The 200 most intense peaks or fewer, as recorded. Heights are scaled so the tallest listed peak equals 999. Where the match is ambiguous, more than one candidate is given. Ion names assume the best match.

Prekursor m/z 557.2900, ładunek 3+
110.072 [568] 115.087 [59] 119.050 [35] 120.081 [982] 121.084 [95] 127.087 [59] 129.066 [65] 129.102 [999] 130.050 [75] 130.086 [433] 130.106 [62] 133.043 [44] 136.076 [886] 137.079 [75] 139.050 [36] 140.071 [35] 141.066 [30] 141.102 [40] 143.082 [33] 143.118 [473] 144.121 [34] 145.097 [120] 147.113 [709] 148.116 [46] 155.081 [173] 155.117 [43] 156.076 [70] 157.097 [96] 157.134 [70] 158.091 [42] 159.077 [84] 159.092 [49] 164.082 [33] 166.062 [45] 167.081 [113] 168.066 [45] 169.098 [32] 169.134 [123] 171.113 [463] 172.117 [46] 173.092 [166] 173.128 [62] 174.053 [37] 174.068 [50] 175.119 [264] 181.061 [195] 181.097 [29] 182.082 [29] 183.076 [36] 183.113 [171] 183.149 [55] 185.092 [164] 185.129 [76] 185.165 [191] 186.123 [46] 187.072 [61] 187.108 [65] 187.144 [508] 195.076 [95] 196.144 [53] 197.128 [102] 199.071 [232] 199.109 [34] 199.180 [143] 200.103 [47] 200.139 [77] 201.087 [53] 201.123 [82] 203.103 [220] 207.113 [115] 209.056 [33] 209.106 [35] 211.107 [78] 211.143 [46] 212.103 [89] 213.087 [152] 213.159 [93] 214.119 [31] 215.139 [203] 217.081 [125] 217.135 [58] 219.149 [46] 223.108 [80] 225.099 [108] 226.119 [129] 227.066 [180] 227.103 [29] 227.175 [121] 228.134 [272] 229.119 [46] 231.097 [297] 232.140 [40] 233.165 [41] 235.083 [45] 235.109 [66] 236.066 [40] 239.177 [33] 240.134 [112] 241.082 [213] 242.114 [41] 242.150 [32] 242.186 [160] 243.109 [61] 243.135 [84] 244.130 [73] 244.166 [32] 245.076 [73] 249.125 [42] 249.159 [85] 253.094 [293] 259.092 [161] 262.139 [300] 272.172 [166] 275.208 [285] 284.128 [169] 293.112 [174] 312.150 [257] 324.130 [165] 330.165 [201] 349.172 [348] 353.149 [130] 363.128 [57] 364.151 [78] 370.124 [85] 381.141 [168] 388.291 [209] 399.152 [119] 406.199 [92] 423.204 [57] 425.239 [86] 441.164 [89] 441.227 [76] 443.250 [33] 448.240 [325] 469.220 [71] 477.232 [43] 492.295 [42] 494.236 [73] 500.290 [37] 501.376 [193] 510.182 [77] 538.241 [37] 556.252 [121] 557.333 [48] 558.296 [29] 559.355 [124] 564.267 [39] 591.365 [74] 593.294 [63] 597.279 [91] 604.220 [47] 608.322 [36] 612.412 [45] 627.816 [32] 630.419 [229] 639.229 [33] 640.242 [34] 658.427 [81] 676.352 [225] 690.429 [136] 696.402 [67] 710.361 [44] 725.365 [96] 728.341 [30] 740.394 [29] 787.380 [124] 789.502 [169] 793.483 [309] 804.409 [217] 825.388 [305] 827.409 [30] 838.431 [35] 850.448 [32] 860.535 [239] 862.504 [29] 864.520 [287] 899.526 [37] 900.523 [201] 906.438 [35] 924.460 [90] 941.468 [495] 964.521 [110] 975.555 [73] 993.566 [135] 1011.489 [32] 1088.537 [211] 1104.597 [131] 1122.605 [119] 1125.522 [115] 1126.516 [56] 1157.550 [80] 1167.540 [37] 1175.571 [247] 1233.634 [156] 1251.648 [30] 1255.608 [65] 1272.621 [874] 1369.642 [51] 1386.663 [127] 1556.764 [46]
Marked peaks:
  147.113 y1
  262.139 y2
  349.172 y3
  448.240 y4
  676.352 y6
  804.409 y7
  941.468 y8
  1088.537 y9
  1175.571 y10
  1272.621 y11
  1386.663 y12
  1556.764 y14
  171.113 b2
  129.102 y1-H2O
  130.086 y1-NH3
  244.130 y2-H2O
  330.165 y6-NH3^2
  787.380 y7-NH3
  1157.550 y10-H2O
  1369.642 y12-NH3
  143.118 a2
  469.220 PSFH internal
  494.236 HQLD internal
  597.279 PSFHQ internal
  710.361 PSFHQL internal
  110.072 H immonium
  120.081 F immonium
  121.084 F immonium iso1
  130.106 y1-H2O iso1
  144.121 a2 iso1
  148.116 y1 iso1
  172.117 b2 iso1
Suggested sequence: LGLNPSFHQLDVSDK [high]
Modifications: none
Formula: C74H116N20O24
Calculated mass: 1668.8471 Da
Precursor mass error: +0.6 ppm
Bonds covered: 13 of 14
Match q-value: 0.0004
Species: Spodoptera frugiperda
Observed mass: 1668.848 Da
Residues the ladder does not order: L10-D11

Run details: Species listed for the study: Spodoptera frugiperda and Trichoplusia ni. Peptides were generated by digestion with trypsin. Fragment peaks have been charge-reduced to 1+ wherever their charge could be determined.